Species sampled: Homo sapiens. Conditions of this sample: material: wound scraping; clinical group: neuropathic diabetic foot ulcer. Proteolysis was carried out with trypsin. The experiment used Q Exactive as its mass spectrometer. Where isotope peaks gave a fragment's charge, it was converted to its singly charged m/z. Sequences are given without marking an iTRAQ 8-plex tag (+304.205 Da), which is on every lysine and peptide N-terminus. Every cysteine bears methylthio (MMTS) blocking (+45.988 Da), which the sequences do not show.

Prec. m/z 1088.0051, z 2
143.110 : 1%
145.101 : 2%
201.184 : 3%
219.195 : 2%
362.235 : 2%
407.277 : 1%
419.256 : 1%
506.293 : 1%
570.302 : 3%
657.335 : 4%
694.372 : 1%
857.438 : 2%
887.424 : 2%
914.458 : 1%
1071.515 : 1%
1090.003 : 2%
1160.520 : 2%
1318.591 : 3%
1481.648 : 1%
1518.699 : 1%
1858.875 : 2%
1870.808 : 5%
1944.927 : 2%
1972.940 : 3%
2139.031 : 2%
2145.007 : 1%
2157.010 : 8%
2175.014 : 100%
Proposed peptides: {"GGSTSYGTGSETESPRNPS": "99%"}
PTMs: only the fixed ones
Error: -3.4 ppm
Share of listed intensity explained: 82%
Cleavages seen: 12 of 18
Species: Homo sapiens
Observed mass: 2173.996 Da
Termini: one end was not made by the enzyme
Order not shown by the fragments: T4-S5, G9-E11, T12-E13, P15-R16, P18-S19
Explained peaks:
143.110 : 1% n/a
145.101 : 2% n/a
201.184 : 3% n/a
219.195 : 2% n/a
362.235 : 2% b1
407.277 : 1% n/a
419.256 : 1% b2
506.293 : 1% b3
570.302 : 3% y5
657.335 : 4% y6
694.372 : 1% b5
857.438 : 2% b6
887.424 : 2% y8
914.458 : 1% b7
1071.515 : 1% n/a
1090.003 : 2% n/a
1160.520 : 2% y11
1318.591 : 3% y13
1481.648 : 1% y14
1518.699 : 1% b13
1858.875 : 2% b16
1870.808 : 5% n/a
1944.927 : 2% a17
1972.940 : 3% b17
2139.031 : 2% n/a
2145.007 : 1% n/a
2157.010 : 8% n/a
2175.014 : 100% parent